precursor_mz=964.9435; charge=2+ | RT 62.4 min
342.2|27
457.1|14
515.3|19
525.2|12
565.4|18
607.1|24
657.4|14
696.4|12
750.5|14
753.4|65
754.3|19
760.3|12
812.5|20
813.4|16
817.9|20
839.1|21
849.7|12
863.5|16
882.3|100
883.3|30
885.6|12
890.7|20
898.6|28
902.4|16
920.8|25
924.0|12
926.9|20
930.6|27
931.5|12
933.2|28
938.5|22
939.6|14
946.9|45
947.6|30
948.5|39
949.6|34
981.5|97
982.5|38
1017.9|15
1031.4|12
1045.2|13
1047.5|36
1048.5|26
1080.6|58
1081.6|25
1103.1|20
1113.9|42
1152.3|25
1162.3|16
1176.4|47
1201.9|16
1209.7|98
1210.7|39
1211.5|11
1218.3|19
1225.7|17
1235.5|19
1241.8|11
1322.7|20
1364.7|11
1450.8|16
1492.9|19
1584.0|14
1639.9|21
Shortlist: no peptide assigned

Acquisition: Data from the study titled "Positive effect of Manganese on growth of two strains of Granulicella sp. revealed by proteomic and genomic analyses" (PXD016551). The biological source of the sample is Granulicella sp. Cells bead-beaten in TE buffer, cytosolic proteins separated by SDS-PAGE, lanes cut into 10 slices, in-gel trypsin digestion; EASY-nLC II 76 min gradient, LTQ Orbitrap Velos, data-dependent top-20 CID, positive mode. Sample details: strain: WH15; genome: CP042596; material: cells (cytosolic protein extract); time: day 4 of growth; medium: PSYL5 medium. Peptides were generated by digestion with trypsin. Peptides were fragmented with CID and the spectra were recorded on LTQ Orbitrap Velos. Fragment masses are of low resolution, good to about 0.5 m/z.